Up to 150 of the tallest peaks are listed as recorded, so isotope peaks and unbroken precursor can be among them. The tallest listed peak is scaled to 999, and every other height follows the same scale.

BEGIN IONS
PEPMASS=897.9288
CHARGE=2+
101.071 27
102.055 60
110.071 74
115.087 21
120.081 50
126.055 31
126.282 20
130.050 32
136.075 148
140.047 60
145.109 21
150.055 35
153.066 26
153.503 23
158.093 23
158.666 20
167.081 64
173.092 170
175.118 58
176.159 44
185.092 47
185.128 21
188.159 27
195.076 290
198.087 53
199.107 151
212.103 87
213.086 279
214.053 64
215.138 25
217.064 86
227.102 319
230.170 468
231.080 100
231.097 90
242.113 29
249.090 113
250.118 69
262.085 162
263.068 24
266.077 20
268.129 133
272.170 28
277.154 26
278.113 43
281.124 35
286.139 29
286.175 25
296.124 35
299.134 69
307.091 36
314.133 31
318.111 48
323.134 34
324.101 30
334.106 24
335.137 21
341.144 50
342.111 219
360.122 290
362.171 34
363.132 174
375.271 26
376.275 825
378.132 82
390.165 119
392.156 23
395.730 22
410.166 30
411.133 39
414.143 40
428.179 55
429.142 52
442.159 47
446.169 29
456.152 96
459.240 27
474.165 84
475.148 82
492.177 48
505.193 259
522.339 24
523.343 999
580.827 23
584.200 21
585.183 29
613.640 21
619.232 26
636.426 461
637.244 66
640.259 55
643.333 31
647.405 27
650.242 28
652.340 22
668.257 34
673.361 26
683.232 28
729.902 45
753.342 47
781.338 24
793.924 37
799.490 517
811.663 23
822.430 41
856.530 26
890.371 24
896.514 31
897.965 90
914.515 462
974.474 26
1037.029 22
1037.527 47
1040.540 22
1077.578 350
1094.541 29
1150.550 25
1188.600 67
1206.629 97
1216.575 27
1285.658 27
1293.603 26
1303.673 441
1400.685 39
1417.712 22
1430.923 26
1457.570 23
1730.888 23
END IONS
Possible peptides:
* (ac)-STM(ox)NPEYDYLFK(tmt) [0.99]
Modified residues: acetylation on the N-terminus, oxidation on M3 and a TMT 6/10/11-plex tag on K12 | Elemental formula: C79[13C]4H120N15[15N]O26S | Calculated mass: 1793.8385 Da | Precursor mass error: +2.5 ppm | Bonds covered: 10 of 11 | Observed mass: 1793.843 Da | Order taken from the database: S1-T2
Peaks accounted for: y2 523.343 | y1 376.275 | y4 799.490 | tag ion 230.170 | y5 914.515 | y3 636.426 | y8 1303.673 | y6 1077.578 | internal PE 227.102 | b3-H2O 360.122 | b2-H2O 213.086 | internal PEYD 505.193 | internal TM(ox)N 363.132 | internal M(ox)N 262.085 | internal PE-CO 199.107 | immonium Y 136.075 | internal PEY 390.165 | internal TM(ox) 249.090 | internal TM(ox)-H2O 231.080 | y7 1206.629 | b2 231.097 | internal NP 212.103 | b4-H2O 474.165 | b4-NH3 475.148 | b3 378.132 | a1 102.055 | b4-CH4SO 428.179 | internal NPE 341.144 | immonium F 120.081 | b4 492.177 | internal YDY 442.159 | y9-NH3 1400.685 | internal NPE-H2O 323.134 | internal PEYDY 668.257 | y8-H2O^2 643.333 | b3-CH4SO 314.133 | y8-H2O 1285.658 | internal YL 277.154 | internal PEYDYL 781.338 | y9 1417.712 | y8^2 652.340

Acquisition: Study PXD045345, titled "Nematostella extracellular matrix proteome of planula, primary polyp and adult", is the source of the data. Sample: Nematostella vectensis. The study defines the extracellular matrix proteome (matrisome) of the sea anemone Nematostella vectensis and how it changes across life stages. Decellularized mesoglea from planula larvae (3 dpf), primary polyps (10 dpf) and adults was analysed in biological triplicates by TMT9plex quantitative proteomics with high pH fractionation. Protease used: trypsin. Spectrometer: Q Exactive.